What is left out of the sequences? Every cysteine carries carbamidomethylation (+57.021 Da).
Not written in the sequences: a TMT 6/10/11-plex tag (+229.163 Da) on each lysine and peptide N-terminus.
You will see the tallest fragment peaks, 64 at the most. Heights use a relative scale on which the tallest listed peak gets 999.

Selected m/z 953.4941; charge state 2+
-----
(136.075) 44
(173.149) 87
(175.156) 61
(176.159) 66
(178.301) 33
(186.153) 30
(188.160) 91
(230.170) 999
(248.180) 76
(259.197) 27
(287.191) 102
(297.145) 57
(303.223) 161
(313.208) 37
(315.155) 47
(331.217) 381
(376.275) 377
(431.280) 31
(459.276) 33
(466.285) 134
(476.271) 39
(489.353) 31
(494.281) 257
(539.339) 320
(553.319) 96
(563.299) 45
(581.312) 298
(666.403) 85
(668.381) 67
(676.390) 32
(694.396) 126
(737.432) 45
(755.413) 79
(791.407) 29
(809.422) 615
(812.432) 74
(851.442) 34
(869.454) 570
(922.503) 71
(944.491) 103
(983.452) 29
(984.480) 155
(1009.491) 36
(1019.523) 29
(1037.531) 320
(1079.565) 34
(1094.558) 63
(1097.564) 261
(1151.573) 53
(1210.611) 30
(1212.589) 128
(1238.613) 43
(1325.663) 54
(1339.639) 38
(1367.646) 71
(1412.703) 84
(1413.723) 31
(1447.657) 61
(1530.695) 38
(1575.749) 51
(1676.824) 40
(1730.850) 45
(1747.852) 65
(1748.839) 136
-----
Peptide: TYSLDLDGGSEYK
Chance of being right: 0.99
Chemical formula: C79[13C]8H134N16[15N]2O29
Monoisotopic mass: 1904.9773 Da
Error: -1.9 ppm
Cleavages seen: 12 of 12
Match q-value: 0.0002
Source protein: tRNA (cytidine(32)/guanosine(34)-2'-O)-methyltransferase (Ftsj1, Q8CBC7)
Position in protein: 249-261
Taxon: Mus musculus
Observed mass: 1904.974 Da
Stretches of unproven order: none
Assigned peaks: {"imm. Y": 136.075, "intact tag": 230.170, "a(1)+": 303.223, "b(1)+": 331.217, "y(1)+": 376.275, "a(2)+": 466.285, "b(2)-H2O+": 476.271, "b(2)+": 494.281, "y(2)+": 539.339, "a(3)+": 553.319, "b(3)-H2O+": 563.299, "b(3)+": 581.312, "a(4)+": 666.403, "y(3)+": 668.381, "b(4)-H2O+": 676.390, "b(4)+": 694.396, "y(4)+": 755.413, "b(5)-H2O+": 791.407, "b(5)+": 809.422, "y(5)+": 812.432, "y(6)-H2O+": 851.442, "y(6)+": 869.454, "b(6)+": 922.503, "prec-H2O++": 944.491, "y(7)+": 984.480, "b(7)-H2O+": 1019.523, "b(7)+": 1037.531, "y(8)-H2O+": 1079.565, "b(8)+": 1094.558, "y(8)+": 1097.564, "b(9)+": 1151.573, "a(10)+": 1210.611, "y(9)+": 1212.589, "b(10)+": 1238.613, "y(10)+": 1325.663, "b(11)+": 1367.646, "y(11)+": 1412.703, "b(12)+": 1530.695}

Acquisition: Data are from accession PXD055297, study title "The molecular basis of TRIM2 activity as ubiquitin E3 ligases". Species listed for the study: Homo sapiens and Mus musculus. The sample: method: TMT isobaric labelling, high pH reversed-phase fractionation, nanoLC-MS/MS DDA; fraction: fraction 10. The peptides result from digestion with trypsin. Fragmented using HCD.